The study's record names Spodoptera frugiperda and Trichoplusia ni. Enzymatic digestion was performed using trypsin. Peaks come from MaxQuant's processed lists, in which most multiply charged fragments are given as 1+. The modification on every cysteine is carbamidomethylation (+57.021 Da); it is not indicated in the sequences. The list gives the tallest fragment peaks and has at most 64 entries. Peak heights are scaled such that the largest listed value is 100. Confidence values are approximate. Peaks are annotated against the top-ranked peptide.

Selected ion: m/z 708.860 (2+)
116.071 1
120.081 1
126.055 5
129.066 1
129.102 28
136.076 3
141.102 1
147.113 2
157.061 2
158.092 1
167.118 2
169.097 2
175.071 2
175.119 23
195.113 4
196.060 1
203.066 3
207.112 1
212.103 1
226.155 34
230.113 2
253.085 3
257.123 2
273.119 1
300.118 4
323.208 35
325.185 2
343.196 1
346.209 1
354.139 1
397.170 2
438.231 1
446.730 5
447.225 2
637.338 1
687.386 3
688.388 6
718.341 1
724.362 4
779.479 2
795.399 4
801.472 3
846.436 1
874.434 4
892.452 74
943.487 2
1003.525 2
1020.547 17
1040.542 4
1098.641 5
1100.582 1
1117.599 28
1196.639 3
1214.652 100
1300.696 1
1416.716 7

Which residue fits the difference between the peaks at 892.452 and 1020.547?
The spacing comes out at 128.095. That corresponds to lysine (K), residue mass 128.095.

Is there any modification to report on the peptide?
The answer is no.

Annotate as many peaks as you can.
1214.652 y11
892.452 y8
323.208 int. PPK
226.155 int. PK
1117.599 y10
175.119 y1
1020.547 y9
1416.716 parent
446.730 y8^2+
195.113 int. PP
300.118 b3
795.399 y7
874.434 y8-H2O
724.362 y6
1196.639 y11-H2O
203.066 b2
397.170 b4
167.118 int. PP-CO
175.071 a2
1003.525 y9-NH3
169.097 int. PA
158.092 y1-NH3
1100.582 y10-NH3
273.119 y2-NH3
141.102 int. PA-CO
120.081 immonium F

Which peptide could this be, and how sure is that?
SDPPKPASSFLDR
Confidence in the match: very high